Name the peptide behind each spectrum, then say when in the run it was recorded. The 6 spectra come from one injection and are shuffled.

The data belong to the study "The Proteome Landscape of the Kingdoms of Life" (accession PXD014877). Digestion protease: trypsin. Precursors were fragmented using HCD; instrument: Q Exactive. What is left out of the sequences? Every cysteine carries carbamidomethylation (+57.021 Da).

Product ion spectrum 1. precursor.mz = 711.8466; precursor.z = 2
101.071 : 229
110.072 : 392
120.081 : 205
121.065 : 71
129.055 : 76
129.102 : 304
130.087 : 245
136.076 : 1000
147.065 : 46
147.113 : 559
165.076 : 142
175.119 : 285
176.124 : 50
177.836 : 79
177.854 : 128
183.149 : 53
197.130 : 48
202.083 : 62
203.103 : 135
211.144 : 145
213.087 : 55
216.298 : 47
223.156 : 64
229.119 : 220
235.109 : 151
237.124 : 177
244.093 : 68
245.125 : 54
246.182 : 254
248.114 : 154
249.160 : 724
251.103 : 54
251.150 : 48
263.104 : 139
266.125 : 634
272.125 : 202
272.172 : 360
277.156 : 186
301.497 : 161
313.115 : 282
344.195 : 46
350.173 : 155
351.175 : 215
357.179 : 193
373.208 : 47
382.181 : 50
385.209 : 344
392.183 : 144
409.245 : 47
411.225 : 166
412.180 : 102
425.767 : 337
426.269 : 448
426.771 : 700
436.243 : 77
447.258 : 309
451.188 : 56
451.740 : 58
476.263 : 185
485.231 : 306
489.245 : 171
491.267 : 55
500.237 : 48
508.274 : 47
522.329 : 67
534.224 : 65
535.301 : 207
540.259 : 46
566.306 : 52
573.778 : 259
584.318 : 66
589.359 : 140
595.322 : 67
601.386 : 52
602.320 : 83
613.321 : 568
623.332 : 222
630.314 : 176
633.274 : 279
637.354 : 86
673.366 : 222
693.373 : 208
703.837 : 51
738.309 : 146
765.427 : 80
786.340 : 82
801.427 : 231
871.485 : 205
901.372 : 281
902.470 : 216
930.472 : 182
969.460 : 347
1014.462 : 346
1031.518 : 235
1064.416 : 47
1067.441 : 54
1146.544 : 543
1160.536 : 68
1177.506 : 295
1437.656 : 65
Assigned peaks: 147.113: y1 +K, 246.182: y2 +V, 409.245: y3 +Y, 522.329: y4 +L, 637.354: y5 +D, 765.427: y6 +Q, 902.470: y7 +H, 451.740: y7^2, 1031.518: y8 +E, 1146.544: y9 +D, 573.778: y9^2, 630.314: y10^2 +I, 277.156: b2 +YI, 392.183: b3 +D, 786.340: b6 +EHQ, 901.372: b7 +D, 451.188: b7^2, 1014.462: b8 +L, 1177.506: b9 +Y, 129.102: y1-18, 130.087: y1-17, 249.160: a2, 357.179: QDL internal, 101.071: Imm-Q, 110.072: Imm-H, 136.076: Imm-Y
Peptide: YIDEHQDLYVK
Est. probability: 99%
Retention time: 68.9 min

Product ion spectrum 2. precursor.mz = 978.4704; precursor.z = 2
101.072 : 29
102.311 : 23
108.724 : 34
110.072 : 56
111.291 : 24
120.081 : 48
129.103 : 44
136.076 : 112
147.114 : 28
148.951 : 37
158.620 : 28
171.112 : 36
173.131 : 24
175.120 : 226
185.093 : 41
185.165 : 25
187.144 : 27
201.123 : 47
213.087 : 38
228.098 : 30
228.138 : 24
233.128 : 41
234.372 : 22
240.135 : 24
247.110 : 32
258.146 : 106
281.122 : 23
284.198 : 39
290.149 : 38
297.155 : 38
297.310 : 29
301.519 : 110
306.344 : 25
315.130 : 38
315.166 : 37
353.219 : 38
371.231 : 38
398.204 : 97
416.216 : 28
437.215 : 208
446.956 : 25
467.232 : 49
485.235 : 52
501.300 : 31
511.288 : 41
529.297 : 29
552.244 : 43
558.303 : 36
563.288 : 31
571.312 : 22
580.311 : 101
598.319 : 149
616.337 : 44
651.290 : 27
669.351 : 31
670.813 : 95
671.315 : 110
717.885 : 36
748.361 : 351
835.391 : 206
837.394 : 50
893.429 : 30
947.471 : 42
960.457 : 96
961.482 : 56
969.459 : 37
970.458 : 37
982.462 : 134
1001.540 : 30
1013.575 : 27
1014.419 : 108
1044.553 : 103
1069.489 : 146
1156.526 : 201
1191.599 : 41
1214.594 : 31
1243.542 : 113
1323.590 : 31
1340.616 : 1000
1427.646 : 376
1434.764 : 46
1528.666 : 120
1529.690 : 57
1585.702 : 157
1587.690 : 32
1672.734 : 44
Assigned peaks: 175.120: y1 +R, 290.149: y2 +D, 437.215: y3 +F, 552.244: y4 +D, 748.361: y6 +PV, 835.391: y7 +S, 982.462: y8 +F, 1069.489: y9 +S, 1156.526: y10 +S, 1243.542: y11 +S, 1340.616: y12 +P, 670.813: y12^2, 1427.646: y13 +S, 1528.666: y14 +T, 1585.702: y15 +G, 1672.734: y16 +S, 893.429: y17^2 +L, 171.112: b2 +LG, 284.198: b3 +L, 371.231: b4 +S, 529.297: b6 +GT, 616.337: b7 +S, 1323.590: y12-17, 353.219: b4-18, 511.288: b6-18, 598.319: b7-18, 501.300: a6, 969.459: precursor-18^2, 185.093: SP internal, 201.123: LS internal, 240.135: GLS-18 internal, 258.146: GLS internal, 315.166: GLSG internal, 120.081: Imm-F, 671.315: y12^2 13C
Peptide: LGLSGTSPSSSFSPVDFDR
Est. probability: 99%
Retention time: 146.1 min

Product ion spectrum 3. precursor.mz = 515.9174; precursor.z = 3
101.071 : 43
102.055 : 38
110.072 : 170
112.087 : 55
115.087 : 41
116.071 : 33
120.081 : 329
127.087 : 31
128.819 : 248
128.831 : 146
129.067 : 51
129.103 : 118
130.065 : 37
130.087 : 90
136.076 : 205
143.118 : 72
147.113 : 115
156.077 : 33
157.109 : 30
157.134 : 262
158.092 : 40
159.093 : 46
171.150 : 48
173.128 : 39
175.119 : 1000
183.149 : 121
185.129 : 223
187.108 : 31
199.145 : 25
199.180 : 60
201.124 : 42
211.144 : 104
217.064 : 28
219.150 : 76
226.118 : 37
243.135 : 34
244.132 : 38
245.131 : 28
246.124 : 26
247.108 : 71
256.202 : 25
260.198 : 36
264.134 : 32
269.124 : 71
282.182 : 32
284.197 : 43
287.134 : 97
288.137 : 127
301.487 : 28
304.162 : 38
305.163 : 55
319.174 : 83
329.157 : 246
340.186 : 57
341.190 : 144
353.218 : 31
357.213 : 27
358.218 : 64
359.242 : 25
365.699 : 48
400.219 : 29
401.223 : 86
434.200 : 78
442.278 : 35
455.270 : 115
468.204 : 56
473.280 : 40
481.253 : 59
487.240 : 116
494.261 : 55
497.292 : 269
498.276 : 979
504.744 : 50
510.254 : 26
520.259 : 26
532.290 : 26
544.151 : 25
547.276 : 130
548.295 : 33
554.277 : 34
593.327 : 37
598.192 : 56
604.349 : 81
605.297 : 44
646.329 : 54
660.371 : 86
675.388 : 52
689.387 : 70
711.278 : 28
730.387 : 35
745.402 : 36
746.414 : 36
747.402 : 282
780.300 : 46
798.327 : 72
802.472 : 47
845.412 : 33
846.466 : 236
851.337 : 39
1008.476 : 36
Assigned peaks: 147.113: y1 +K, 494.261: y4 +FAE, 593.327: y5 +V, 730.387: y6 +H, 365.699: y6^2, 845.412: y7 +D, 1008.476: y8 +Y, 504.744: y8^2, 554.277: y9^2 +V, 129.103: y1-18, 130.087: y1-17, 520.259: b4-18, 468.204: b7-18^2, 101.071: a1, 264.134: a2, 102.055: Imm-E, 110.072: Imm-H, 120.081: Imm-F, 136.076: Imm-Y
Peptide: QYFVYDHVFAEK
Est. probability: 99%
Retention time: 113.7 min

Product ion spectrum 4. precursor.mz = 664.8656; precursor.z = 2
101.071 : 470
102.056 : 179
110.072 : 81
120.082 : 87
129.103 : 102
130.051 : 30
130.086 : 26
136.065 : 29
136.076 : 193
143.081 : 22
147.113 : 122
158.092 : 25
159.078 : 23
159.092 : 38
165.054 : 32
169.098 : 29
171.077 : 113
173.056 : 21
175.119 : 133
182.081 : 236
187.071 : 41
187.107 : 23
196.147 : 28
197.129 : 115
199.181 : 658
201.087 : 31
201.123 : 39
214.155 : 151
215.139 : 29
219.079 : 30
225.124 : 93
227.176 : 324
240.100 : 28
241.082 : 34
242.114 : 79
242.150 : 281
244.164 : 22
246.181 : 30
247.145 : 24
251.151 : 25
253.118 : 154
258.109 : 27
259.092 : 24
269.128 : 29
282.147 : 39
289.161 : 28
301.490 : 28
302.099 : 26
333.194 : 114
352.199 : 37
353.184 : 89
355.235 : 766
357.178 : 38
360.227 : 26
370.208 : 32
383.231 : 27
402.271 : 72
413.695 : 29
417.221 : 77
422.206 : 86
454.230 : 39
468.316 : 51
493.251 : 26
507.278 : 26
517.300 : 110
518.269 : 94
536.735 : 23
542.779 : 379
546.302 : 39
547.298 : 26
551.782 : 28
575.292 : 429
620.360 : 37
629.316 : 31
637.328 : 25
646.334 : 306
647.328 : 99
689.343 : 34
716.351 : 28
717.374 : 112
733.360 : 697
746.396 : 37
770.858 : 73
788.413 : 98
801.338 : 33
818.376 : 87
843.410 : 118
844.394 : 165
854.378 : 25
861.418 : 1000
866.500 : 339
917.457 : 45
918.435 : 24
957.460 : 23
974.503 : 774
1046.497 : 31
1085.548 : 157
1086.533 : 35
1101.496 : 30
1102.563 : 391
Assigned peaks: 175.119: y1 +R, 289.161: y2 +N, 417.221: y3 +Q, 518.269: y4 +T, 575.292: y5 +G, 646.334: y6 +A, 733.360: y7 +S, 861.418: y8 +Q, 974.503: y9 +I, 1102.563: y10 +Q, 551.782: y10^2, 227.176: b2 +LI, 355.235: b3 +Q, 468.316: b4 +I, 158.092: y1-17, 843.410: y8-18, 844.394: y8-17, 422.206: y8-18^2, 542.779: y10-18^2, 199.181: a2, 159.078: SA internal, 214.155: IQ-28 internal, 242.150: IQ internal, 370.208: QIQ internal, 101.071: Imm-Q
Peptide: LIQIQSAGTQNR
Est. probability: 99%
Retention time: 67.8 min

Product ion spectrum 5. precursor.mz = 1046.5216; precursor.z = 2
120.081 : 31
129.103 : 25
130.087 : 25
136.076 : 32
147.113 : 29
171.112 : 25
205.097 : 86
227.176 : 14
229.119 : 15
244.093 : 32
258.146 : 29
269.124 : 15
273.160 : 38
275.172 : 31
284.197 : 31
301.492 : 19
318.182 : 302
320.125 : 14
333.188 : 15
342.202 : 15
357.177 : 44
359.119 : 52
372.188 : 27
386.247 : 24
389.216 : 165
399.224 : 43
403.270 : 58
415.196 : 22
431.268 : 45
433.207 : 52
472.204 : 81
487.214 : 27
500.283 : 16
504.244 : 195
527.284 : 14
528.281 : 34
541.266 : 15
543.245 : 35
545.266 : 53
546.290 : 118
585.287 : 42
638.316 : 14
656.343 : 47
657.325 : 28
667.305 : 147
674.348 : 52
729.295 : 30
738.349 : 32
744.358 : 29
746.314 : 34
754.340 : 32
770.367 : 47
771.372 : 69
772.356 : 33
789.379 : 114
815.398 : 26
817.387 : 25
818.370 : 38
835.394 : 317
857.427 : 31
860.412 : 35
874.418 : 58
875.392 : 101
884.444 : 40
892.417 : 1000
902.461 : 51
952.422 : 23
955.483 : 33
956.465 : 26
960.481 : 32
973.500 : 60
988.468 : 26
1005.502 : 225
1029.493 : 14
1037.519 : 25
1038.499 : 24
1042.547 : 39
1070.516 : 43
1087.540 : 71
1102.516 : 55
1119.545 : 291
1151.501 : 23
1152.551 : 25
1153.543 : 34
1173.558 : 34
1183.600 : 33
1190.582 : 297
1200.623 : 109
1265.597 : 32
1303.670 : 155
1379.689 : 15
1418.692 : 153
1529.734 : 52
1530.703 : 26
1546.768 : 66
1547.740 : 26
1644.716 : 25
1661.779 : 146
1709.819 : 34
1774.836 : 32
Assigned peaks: 147.113: y1 +K, 275.172: y2 +Q, 389.216: y3 +N, 504.244: y4 +D, 667.305: y5 +Y, 738.349: y6 +A, 835.394: y7 +P, 892.417: y8 +G, 1005.502: y9 +I, 1119.545: y10 +N, 1190.582: y11 +A, 1303.670: y12 +L, 1418.692: y13 +D, 1546.768: y14 +Q, 1661.779: y15 +D, 205.097: b2 +FG, 318.182: b3 +L, 431.268: b4 +L, 546.290: b5 +D, 674.348: b6 +Q, 789.379: b7 +D, 902.461: b8 +L, 973.500: b9 +A, 1087.540: b10 +N, 1200.623: b11 +I, 129.103: y1-18, 130.087: y1-17, 258.146: y2-17, 372.188: y3-17, 487.214: y4-17, 817.387: y7-18, 818.370: y7-17, 875.392: y8-17, 988.468: y9-17, 1102.516: y10-17, 1173.558: y11-17, 1529.734: y14-17, 528.281: b5-18, 656.343: b6-18, 657.325: b6-17, 771.372: b7-18, 772.356: b7-17, 884.444: b8-18, 955.483: b9-18, 956.465: b9-17, 1070.516: b10-17, 1183.600: b11-17, 403.270: a4, 1037.519: precursor-18^2, 171.112: GL internal, 227.176: LL internal, 229.119: LD internal, 244.093: DQ internal, 284.197: GLL internal, 342.202: LLD internal, 357.177: LDQ internal, 359.119: DQD internal, 399.224: GLLD internal, 472.204: LDQD internal, 120.081: Imm-F, 136.076: Imm-Y
Peptide: FGLLDQDLANIGPAYDNQK
Est. probability: 99%
Retention time: 167.3 min

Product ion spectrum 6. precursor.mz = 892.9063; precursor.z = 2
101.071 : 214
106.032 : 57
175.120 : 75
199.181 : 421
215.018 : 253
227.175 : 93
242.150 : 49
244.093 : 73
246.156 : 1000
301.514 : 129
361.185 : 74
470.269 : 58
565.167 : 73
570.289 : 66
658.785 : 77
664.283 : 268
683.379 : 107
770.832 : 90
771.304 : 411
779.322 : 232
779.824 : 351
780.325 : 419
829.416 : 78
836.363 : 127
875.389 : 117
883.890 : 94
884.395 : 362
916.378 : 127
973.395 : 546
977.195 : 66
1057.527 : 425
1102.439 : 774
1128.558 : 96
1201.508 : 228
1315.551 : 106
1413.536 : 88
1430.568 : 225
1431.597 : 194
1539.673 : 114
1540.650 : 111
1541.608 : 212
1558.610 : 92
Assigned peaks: 175.120: y1 +R, 246.156: y2 +A, 361.185: y3 +D, 664.283: y6 +SSE, 779.322: y7 +D, 916.378: y8 +H, 973.395: y9 +G, 1102.439: y10 +E, 1201.508: y11 +V, 1315.551: y12 +N, 1430.568: y13 +D, 1558.610: y14 +Q, 779.824: y14^2, 836.363: y15^2 +I, 227.175: b2 +II, 470.269: b4 +QD, 683.379: b6 +NV, 1539.673: b14, 1413.536: y13-17, 1540.650: y14-18, 1541.608: y14-17, 771.304: y14-17^2, 199.181: a2, 883.890: precursor-18^2, 884.395: precursor-17^2, 242.150: IQ internal, 244.093: QD internal, 101.071: Imm-Q, 780.325: y14^2 13C
Peptide: IIQDNVEGHDSSEDAR
Est. probability: 99%
Retention time: 42.4 min